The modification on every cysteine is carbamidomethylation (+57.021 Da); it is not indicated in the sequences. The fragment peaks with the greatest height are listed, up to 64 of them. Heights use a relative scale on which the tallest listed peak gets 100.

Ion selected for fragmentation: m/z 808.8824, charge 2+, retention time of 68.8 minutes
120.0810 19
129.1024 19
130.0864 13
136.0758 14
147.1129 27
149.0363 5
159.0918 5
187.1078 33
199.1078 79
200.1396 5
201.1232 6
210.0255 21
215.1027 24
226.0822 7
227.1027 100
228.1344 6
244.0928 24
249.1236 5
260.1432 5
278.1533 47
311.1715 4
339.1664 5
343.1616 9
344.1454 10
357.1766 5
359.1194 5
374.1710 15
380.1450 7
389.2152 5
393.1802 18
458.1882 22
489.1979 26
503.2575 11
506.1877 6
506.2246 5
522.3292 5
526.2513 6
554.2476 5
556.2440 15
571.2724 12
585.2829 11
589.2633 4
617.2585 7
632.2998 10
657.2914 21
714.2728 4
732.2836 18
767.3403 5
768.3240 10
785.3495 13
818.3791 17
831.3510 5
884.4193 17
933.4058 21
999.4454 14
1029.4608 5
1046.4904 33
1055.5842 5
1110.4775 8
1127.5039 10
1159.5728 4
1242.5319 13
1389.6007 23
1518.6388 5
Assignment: DVENILDWENNQK
Certainty: 99%
Next best: n/a
PTMs: none
Formula: C69H105N19O26
Calculated mass: 1615.7478 Da
Error: +1.5 ppm
Matched intensity: 31%
From protein: Aconitate hydratase (PLOB_00025271, A0ABN8MUJ0)
Observed mass: 1615.750 Da
Annotated peaks: 1046.4904 = y8 | 187.1078 = a2 | 147.1129 = y1 | 215.1027 = b2 | 458.1882 = b4 | 933.4058 = y7 | 129.1024 = y1-H2O | 818.3791 = y6 | 130.0864 = y1-NH3 | 571.2724 = b5 | 503.2575 = y4 | 632.2998 = y5 | 344.1454 = b3 | 343.1616 = internal-VEN | 357.1766 = internal-ENI | 339.1664 = internal-ENI-H2O | 1029.4608 = y8-NH3 | 159.0918 = W immonium | 389.2152 = y3 | 554.2476 = b5-NH3 | 1159.5728 = y9

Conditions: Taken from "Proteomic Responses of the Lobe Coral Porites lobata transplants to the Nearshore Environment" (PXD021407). organism=Porites lobata. Enzymatic digestion was performed using trypsin. Setup: Q Exactive, HCD.